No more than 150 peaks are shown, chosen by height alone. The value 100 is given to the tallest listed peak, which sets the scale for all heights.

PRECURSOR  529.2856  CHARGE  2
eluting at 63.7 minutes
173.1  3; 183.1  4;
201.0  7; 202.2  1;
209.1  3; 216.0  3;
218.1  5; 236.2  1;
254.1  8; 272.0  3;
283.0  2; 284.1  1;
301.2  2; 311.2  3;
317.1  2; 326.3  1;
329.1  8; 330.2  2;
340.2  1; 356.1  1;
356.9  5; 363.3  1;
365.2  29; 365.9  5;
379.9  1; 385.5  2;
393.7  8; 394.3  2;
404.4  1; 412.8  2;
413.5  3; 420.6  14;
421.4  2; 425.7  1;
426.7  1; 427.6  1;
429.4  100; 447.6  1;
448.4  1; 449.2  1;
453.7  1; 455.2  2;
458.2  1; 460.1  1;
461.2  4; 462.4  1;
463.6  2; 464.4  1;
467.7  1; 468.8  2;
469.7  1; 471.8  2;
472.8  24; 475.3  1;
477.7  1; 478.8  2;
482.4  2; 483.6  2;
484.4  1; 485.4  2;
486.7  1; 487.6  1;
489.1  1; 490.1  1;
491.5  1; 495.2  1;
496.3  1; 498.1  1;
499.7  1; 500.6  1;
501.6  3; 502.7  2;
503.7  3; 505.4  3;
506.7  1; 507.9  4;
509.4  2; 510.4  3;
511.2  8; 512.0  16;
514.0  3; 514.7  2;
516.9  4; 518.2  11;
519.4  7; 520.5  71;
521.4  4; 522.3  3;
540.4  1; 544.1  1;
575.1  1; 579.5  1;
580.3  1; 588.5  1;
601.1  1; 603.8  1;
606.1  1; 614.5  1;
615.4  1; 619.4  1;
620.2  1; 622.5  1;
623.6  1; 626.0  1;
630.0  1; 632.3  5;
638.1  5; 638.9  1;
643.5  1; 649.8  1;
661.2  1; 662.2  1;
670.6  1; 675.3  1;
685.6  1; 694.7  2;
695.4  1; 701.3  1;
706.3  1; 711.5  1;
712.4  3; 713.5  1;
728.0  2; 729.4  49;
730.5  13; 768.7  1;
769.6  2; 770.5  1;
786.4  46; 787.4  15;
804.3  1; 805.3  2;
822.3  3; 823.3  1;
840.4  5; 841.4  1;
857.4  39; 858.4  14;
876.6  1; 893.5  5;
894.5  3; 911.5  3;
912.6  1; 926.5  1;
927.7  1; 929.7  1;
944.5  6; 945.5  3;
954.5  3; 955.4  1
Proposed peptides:
1. LSAGPNGGSVAK | 0.99
Mods: none; Formula: C44H76N14O16; Theoretical neutral mass: 1056.5564 Da; Precursor mass error: +0.3 ppm; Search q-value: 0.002; Species: Pisum sativum; Precursor neutral mass: 1056.557 Da
Peak identities: y10^2 = 429.4, parent-H2O^2 = 520.5, y8 = 729.4, y9 = 786.4, y10 = 857.4, y8^2 = 365.2, y11^2 = 472.8, y9+i = 787.4, y10+i = 858.4, y8+i = 730.5, y6 = 518.2, y9^2 = 393.7, b4 = 329.1, b3-H2O = 254.1, y11 = 944.5, y2 = 218.1, b11-H2O = 893.5, y7 = 632.3, y5 = 461.2, b2-H2O = 183.1, b11 = 911.5, y11+i = 945.5, b3 = 272.0, a2 = 173.1, b10-H2O = 822.3, b4-H2O = 311.2, a4 = 301.2, y5+i = 462.4, b11+i = 912.6

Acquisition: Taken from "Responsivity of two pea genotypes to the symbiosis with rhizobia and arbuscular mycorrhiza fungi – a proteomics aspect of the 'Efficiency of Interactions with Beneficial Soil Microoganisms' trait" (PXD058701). Origin (species): Lathyrus oleraceus. The sample: strain: k-8274 (cv. Vendevil, highly responsive); material: root; treatment: Rhizobium leguminosarum bv. viciae RCAM 1026 + arbuscular mycorrhizal fungi; time: 4 weeks growth; medium: non-sterile soil. Digestion of the proteins employed trypsin. Acquisition details: instrument LTQ Orbitrap, fragmentation CID. Fragment m/z values are accurate only to about 0.5.